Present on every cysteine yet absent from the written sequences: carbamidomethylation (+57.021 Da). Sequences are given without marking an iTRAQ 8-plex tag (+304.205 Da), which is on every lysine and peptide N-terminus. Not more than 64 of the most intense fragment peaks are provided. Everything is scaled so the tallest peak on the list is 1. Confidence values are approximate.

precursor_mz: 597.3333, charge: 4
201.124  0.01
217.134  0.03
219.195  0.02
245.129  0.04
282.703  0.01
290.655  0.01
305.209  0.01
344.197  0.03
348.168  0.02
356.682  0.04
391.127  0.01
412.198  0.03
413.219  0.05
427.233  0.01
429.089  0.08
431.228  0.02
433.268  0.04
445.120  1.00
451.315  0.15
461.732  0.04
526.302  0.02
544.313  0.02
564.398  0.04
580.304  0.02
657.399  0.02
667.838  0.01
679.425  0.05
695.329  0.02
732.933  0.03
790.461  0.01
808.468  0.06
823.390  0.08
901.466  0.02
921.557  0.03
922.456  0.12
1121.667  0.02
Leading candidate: QM(ox)DQVPFVSLIEDLK (0.99)
PTMs: oxidation on M2
Monoisotopic mass: 2385.3075 Da
Intensity explained: 36%
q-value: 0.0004
Protein match: Kinectin 1 (Ktn1, A0A8I6A4W2)
Position in protein: 788-802
Precursor neutral mass: 2385.304 Da
Residues the ladder does not order: P6-V8, S9-L10
Peak labels: 451.315 y1; 922.456 b5; 823.390 b4; 808.468 y4; 679.425 y3; 564.398 y2; 433.268 b1; 732.933 y10++; 344.197 int VPF; 921.557 y5; 544.313 int PFVSL; 1121.667 y7; 695.329 b3; 580.304 b2; 431.228 int PFVS; 657.399 int PFVSLI; 790.461 y4-H2O; 391.127 int M(ox)DQ; 305.209 tag ion; 282.703 y2++

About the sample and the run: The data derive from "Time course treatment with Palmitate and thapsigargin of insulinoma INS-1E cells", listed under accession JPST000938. In terms of species, the sample is from Rattus rattus. Sample details: material: INS-1E insulinoma cells; strain: INS-1E. The protease here was trypsin. The spectra come from LTQ Orbitrap Velos, and fragmentation was by HCD.